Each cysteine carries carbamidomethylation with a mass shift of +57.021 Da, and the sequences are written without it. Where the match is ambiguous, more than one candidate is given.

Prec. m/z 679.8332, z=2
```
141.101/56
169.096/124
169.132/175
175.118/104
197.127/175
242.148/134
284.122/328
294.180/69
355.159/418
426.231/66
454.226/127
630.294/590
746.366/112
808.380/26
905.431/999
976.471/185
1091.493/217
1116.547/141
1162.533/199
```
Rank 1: VPADAPAGEQEFK (firm, 99%)
Molecular formula: C60H91N15O21
Calculated monoisotopic mass: 1357.6514 Da
Mass error: +0.3 ppm
Matched intensity: 88%
Bonds covered: 7 of 12
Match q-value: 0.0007
Precursor neutral mass: 1357.652 Da
Order not shown by the fragments: P6-E9, Q10-E11, F12-K13
Peak assignments: 141.101 is int PA-CO; 169.096 is int PA; 169.132 is a2; 197.127 is b2; 284.122 is int PAD; 294.180 is y2; 355.159 is int PADA; 426.231 is a5; 454.226 is b5; 630.294 is y12²⁺; 808.380 is b9; 905.431 is y8; 976.471 is y9; 1091.493 is y10; 1162.533 is y11

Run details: Recorded for this sample: organism: Homo sapiens; material: dental calculus (ancient). Digestion enzyme: trypsin. Spectra from Q Exactive HF.